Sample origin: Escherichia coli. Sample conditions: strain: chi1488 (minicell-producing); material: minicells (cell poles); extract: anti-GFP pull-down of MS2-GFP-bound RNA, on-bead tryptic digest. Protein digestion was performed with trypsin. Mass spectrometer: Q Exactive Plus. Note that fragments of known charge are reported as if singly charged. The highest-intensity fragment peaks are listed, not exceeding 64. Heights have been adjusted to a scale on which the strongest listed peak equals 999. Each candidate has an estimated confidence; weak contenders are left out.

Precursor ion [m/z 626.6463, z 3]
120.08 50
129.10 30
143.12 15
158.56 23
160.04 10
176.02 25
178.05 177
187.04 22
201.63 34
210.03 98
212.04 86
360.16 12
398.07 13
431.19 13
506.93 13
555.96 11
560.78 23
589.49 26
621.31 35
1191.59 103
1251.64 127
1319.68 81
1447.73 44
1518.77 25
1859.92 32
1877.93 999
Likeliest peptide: (pyro)-QTFAQKAQAFEQDRAR - 90%
PTMs: cyclisation to pyroglutamate on the N-terminus | Calculated mass: 1876.9180 Da | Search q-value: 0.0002 | Protein: Chaperone protein Skp (skp, P0AEU9) | Residues: 92-107 | Observed mass: 1876.917 Da | Order not shown by the fragments: Q1-F3, Q8-D13, R14-R16
Labelled peaks: 120.08: Imm-F, 201.63: y3^2+, 360.16: b3, 431.19: b4, 506.93: y13^3+, 560.78: y9^2+, 1191.59: y10, 1319.68: y11, 1447.73: y12, 1518.77: y13, 1877.93: prec